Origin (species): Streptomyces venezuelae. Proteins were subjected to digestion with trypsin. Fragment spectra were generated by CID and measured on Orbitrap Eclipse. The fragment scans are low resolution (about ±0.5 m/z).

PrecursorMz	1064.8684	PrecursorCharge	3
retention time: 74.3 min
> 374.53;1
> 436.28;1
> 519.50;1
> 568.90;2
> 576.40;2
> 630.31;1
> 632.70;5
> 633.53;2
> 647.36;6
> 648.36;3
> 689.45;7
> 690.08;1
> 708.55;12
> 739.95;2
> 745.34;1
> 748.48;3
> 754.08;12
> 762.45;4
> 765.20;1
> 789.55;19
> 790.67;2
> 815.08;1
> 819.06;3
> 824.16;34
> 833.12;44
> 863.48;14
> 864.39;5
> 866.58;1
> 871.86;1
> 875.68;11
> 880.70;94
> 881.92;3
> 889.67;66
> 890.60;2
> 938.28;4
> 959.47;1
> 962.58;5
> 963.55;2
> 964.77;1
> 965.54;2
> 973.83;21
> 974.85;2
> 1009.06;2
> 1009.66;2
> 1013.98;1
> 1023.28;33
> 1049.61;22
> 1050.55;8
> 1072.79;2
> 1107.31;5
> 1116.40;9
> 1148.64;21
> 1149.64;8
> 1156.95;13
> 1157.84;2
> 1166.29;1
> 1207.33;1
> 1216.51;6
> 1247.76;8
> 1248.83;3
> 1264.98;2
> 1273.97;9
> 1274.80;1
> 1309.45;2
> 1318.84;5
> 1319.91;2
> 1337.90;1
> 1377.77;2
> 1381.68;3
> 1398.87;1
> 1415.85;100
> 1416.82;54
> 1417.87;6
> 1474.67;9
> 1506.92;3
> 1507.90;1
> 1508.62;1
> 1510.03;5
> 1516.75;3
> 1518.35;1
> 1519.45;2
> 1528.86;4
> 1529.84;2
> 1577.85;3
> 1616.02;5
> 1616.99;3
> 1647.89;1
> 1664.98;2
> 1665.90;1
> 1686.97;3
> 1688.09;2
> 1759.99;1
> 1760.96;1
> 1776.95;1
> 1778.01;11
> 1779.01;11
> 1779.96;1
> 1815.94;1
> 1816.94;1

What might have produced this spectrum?
- [+304.2071]-RDGDTASEQLEASLPAVVSVTDQSGEAR	almost certain, 99%

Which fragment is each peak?
647.36: y_6 | 762.45: y_7 | 863.48: y_8 | 962.58: y_9 | 1049.61: y_10 | 1148.64: y_11 | 1247.76: y_12 | 1318.84: y_13 | 1415.85: y_14 | 708.55: y_14++ | 1528.86: y_15 | 1616.02: y_16 | 1686.97: y_17 | 1309.45: y_26++ | 576.40: b_2 | 748.48: b_4 | 689.45: b_10++ | 1506.92: b_11 | 754.08: b_11++ | 1577.85: b_12 | 789.55: b_12++ | 1664.98: b_13 | 833.12: b_13++ | 1778.01: b_14 | 889.67: b_14++ | 938.28: b_15++ | 973.83: b_16++ | 1023.28: b_17++ | 1072.79: b_18++ | 1116.40: b_19++ | 1216.51: b_21++ | 1273.97: b_22++ | 1474.67: b_26++ | 1510.03: b_27++ | 824.16: b_13-H2O++ | 880.70: b_14-H2O++ | 1107.31: b_19-H2O++ | 1156.95: b_20-H2O++ | 648.36: y_6 iso1 | 864.39: y_8 iso1 | 963.55: y_9 iso1 | 1050.55: y_10 iso1 | 1149.64: y_11 iso1 | 1248.83: y_12 iso1 | 1319.91: y_13 iso1 | 1416.82: y_14 iso1 | 1507.90: b_11 iso1 | 1529.84: y_15 iso1 | 1616.99: y_16 iso1 | 1665.90: b_13 iso1 | 1688.09: y_17 iso1 | 1779.01: b_14 iso1